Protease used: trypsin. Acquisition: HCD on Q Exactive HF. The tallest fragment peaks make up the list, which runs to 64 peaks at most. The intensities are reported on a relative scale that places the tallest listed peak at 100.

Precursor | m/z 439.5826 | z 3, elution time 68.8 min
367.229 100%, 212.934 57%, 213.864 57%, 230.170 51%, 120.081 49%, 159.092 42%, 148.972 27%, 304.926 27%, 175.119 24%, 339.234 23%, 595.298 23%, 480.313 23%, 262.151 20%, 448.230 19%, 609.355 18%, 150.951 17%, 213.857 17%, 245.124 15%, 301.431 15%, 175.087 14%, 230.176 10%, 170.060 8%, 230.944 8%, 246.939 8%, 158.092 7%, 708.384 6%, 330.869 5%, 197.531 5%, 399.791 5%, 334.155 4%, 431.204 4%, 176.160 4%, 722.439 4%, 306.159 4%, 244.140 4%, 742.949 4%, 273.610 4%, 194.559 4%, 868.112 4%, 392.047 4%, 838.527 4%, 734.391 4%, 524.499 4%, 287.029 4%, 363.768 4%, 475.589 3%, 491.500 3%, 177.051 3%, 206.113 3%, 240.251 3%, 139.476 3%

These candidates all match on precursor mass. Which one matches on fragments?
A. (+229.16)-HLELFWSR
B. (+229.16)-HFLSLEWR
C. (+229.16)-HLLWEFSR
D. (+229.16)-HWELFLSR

Select A ((+229.16)-HLELFWSR). Match counts for b and y ions: 9 for A, 2 for B, 4 for C and 3 for D.

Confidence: 99%
Peak assignments:
367.229	b1
230.170	whole tag
120.081	F immonium
159.092	W immonium
175.119	y1
339.234	a1
595.298	y4
480.313	b2
262.151	y2
448.230	y3
609.355	b3
245.124	y2-NH3
158.092	y1-NH3
708.384	y5
334.155	int(FW)
431.204	y3-NH3
722.439	b4
306.159	int(FW-CO)
244.140	y2-H2O